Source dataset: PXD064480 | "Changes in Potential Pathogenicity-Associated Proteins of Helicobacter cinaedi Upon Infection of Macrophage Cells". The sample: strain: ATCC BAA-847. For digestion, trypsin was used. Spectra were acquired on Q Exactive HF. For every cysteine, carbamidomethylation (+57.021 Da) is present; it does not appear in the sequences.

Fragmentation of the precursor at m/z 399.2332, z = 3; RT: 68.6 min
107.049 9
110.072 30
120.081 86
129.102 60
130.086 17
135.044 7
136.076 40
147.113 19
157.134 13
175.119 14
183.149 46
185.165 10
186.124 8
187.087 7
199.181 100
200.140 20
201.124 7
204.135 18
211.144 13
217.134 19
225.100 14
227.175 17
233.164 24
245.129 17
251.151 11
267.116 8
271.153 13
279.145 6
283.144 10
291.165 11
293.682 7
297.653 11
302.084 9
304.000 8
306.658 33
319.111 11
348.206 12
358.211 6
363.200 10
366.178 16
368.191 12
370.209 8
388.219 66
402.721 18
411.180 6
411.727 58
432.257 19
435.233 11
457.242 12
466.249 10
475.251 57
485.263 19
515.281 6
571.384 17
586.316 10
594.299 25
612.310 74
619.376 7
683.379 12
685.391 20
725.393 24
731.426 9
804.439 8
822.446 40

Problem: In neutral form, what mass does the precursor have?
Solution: 1194.678 Da, obtained as 3 × (m/z − 1.00728).

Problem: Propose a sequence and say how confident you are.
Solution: IIFPIHSPSGK
Conf.: almost certain

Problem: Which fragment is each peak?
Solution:
m/z 147.113: y1
m/z 204.135: y2
m/z 291.165: y3
m/z 388.219: y4
m/z 475.251: y5
m/z 612.310: y6
m/z 306.658: y6 2+
m/z 725.393: y7
m/z 363.200: y7 2+
m/z 822.446: y8
m/z 411.727: y8 2+
m/z 485.263: y9 2+
m/z 227.175: b2
m/z 129.102: y1-H2O
m/z 130.086: y1-NH3
m/z 186.124: y2-H2O
m/z 370.209: y4-H2O
m/z 457.242: y5-H2O
m/z 594.299: y6-H2O
m/z 297.653: y6-H2O 2+
m/z 804.439: y8-H2O
m/z 402.721: y8-H2O 2+
m/z 199.181: a2
m/z 183.149: int PI-CO
m/z 211.144: int PI
m/z 217.134: int FP-CO
m/z 225.100: int HS
m/z 245.129: int FP
m/z 251.151: int IH
m/z 348.206: int PIH
m/z 358.211: int IFP
m/z 435.233: int PIHS
m/z 110.072: imm. H
m/z 120.081: imm. F

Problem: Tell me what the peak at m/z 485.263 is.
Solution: What appears at m/z 485.263 is y9 2+, namely the last 9 residues (FPIHSPSGK), charge 2+.

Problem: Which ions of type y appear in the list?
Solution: y1, y2, y3, y4, y5, y6, y7, y8 and y9.